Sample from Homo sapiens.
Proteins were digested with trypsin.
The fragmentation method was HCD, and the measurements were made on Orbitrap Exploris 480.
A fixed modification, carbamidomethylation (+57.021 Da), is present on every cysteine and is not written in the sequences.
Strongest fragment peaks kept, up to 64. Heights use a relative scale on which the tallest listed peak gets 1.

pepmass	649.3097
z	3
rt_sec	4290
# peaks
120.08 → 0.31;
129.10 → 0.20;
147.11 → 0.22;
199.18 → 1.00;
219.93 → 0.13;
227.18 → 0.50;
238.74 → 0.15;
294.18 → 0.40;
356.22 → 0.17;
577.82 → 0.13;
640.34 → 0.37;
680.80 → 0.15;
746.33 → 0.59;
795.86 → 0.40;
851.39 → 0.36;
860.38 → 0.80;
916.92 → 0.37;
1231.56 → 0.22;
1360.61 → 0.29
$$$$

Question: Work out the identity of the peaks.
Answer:
y1	147.11
y2	294.18
y10	1231.56
y11	1360.61
y11++	680.80
y12++	746.33
y13++	795.86
y14++	860.38
y15++	916.92
b2	227.18
b3	356.22
y1-H2O	129.10
a2	199.18
F immonium	120.08

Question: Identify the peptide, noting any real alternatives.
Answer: LLEVMEGMDKETFEFK
Estimated confidence: high, 99%

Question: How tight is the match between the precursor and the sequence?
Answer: m/z (calc) = 649.3144; error = -7.2 ppm.

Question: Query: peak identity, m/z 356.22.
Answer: The ion b3 gives the peak at m/z 356.22; it corresponds to the first 3 residues (LLE), charge 1+.

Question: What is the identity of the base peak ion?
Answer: That's a2 at m/z 199.18, in other words the first 2 residues (LL), charge 1+, minus CO.

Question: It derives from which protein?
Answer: E3 ubiquitin-protein ligase HECTD3 (HECTD3, Q5T447), residues 648 to 663.